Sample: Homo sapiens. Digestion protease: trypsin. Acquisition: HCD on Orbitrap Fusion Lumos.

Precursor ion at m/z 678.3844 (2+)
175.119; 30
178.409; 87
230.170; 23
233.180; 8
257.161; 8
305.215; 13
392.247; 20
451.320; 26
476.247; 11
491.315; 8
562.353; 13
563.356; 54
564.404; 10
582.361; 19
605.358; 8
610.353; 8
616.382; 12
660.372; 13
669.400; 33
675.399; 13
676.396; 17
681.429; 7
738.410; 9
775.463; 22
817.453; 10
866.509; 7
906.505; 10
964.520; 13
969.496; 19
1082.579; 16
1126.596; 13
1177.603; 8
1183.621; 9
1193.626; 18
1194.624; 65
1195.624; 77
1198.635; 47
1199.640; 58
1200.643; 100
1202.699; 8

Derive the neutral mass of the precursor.
A neutral mass of 1354.754 Da follows from (m/z − 1.00728) × 2.

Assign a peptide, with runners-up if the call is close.
[TMTpro]-SFAQSSGLVR [confident]

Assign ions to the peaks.
y1: 175.119
b1: 392.247
a3: 582.361
b7: 969.496
b8: 1082.579
y9: 964.520
intact tag: 305.215
y8: 817.453
b4: 738.410
y2-NH3: 257.161
b3: 610.353

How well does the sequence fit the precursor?
From the calculated m/z, 678.3838, an error of +1.0 ppm follows.

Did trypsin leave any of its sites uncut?
The peptide contains none.